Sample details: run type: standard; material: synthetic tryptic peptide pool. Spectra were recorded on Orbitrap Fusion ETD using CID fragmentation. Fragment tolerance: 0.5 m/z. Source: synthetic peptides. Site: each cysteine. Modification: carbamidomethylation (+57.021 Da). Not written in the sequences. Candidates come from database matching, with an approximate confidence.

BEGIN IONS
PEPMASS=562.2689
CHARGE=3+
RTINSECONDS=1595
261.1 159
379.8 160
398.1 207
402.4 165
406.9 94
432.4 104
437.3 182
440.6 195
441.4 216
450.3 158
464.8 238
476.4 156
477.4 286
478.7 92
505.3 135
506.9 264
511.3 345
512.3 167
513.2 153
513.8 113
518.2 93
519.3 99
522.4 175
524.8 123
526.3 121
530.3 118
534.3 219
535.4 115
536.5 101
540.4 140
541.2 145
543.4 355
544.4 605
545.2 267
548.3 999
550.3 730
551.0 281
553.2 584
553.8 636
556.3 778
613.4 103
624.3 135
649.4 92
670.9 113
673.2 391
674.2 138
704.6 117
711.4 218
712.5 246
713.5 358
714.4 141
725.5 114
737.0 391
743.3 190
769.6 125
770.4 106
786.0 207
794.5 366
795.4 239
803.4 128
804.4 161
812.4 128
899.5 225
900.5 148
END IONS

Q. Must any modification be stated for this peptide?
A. The answer is no.

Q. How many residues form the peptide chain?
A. It contains 15 residues.

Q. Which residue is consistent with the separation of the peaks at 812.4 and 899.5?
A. The gap equals 87.1 and corresponds to serine (S), which has a residue mass of 87.0.

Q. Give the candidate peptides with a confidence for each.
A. PDGCQDISTSLIHNK - very high, 99%

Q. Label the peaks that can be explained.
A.
556.3 → precursor-H2O+++
737.0 → y13++
673.2 → b6
794.5 → y14++
511.3 → y4
506.9 → y9++
899.5 → y8
711.4 → y6
398.1 → y3
437.3 → b8++
261.1 → y2
450.3 → y8++
900.5 → y8 M+1
674.2 → b6 M+1
624.3 → y5
812.4 → y7
406.9 → y7++

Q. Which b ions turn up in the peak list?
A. b6 and b8.

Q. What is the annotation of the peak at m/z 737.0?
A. m/z 737.0 is y13++: the last 13 residues (GCQDISTSLIHNK), charge 2+.

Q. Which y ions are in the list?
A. y2, y3, y4, y5, y6, y7, y8, y9, y13 and y14.